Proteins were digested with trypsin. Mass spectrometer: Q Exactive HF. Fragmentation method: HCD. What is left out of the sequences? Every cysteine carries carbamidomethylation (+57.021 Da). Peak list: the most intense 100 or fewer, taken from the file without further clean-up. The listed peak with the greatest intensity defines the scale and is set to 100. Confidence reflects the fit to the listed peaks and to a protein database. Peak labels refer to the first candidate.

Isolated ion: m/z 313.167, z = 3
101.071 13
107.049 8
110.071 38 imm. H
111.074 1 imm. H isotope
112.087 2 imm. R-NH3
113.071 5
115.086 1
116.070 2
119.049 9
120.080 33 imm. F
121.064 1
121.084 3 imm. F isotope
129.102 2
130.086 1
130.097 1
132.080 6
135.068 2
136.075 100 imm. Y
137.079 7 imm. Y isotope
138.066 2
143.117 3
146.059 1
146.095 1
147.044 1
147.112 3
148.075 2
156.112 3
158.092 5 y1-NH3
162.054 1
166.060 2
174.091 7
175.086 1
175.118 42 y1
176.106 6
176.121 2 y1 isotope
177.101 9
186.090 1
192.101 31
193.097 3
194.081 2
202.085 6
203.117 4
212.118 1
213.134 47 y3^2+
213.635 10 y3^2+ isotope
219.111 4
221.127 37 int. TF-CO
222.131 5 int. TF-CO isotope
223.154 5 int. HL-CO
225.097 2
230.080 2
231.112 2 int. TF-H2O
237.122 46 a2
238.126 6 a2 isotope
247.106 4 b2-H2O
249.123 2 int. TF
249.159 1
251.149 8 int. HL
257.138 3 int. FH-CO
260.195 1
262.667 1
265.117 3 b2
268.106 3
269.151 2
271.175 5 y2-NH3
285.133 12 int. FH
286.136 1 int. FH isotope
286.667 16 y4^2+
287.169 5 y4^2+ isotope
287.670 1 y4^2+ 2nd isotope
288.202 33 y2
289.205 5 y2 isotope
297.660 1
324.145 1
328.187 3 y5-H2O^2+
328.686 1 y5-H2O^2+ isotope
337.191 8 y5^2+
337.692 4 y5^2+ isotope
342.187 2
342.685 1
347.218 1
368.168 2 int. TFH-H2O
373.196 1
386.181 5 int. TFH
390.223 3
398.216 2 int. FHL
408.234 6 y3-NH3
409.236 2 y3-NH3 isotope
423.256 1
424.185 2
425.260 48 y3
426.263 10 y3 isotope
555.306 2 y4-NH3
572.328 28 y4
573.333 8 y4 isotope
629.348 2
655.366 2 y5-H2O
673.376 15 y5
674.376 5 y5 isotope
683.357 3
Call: TYTFHLR
How sure: 99%
Modified residues: none
Formula: C44H64N12O11
Explained intensity: 78%
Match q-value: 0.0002
Measured neutral mass: 936.479 Da
Order taken from the database: T1-Y2